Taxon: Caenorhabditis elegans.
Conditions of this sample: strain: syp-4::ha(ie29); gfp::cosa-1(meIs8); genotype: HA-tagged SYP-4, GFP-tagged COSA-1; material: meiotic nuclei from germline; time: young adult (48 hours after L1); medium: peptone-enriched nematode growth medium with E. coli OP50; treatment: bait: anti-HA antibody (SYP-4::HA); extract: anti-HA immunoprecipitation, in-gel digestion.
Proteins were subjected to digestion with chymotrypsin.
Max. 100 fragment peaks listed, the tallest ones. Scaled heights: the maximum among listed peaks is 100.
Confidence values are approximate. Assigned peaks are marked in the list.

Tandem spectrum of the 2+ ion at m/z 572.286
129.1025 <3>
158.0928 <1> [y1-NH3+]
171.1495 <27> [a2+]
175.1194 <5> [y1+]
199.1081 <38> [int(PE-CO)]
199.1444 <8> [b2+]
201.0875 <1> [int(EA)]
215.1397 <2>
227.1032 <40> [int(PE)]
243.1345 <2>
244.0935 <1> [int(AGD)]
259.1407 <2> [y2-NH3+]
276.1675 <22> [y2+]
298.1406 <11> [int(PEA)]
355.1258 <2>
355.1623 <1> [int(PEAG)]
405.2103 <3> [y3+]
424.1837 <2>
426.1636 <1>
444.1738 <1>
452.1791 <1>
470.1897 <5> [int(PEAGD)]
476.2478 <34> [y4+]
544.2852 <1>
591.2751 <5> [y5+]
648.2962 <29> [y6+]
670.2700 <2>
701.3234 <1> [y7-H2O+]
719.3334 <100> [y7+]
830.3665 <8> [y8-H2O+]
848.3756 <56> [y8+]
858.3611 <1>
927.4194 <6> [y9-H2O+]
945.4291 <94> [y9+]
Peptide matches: {"VVPEAGDAETR": "99%"}
Molecular formula: C47H78N14O19; Calculated monoisotopic mass: 1142.5568 Da; Intensity explained: 96%; Bonds covered: 9 of 10; Organism: Caenorhabditis elegans; Measured neutral mass: 1142.557 Da; Cleavage: one end was not made by the enzyme; Order not fixed by the main ion series: none